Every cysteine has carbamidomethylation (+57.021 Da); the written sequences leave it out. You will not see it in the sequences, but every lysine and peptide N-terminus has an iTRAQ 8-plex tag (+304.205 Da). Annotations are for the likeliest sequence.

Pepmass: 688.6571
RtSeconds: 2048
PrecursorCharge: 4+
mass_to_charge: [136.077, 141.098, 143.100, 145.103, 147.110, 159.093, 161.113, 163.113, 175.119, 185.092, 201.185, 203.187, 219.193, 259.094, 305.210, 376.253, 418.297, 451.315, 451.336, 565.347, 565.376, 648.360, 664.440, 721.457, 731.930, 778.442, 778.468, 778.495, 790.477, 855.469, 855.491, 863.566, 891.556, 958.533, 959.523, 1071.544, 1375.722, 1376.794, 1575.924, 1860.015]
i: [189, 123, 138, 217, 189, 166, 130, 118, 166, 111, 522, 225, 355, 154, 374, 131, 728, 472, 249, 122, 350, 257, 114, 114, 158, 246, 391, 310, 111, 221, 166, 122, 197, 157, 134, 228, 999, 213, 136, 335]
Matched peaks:
451.315  y1
731.930  y7²⁺
1575.924  y8
418.297  b1
565.376  b2
664.440  b3
721.457  b4
778.468  b5
891.556  b6
863.566  a6
Possible sequences: {"IFVGGLPSTITESDFKK": "99%"}
Formula: C106[13C]21H207N28[15N]3O35 | Calculated monoisotopic mass: 2750.5986 Da | Precursor error: +0.2 ppm | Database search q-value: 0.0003

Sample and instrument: The sample is from Arachis hypogaea. Sample details: run type: fraction series; material: shell; extract: high-pH reversed-phase peptide fraction; itraq channels: mixed treatment conditions. The digesting enzyme was trypsin. Data were collected on TripleTOF 5600.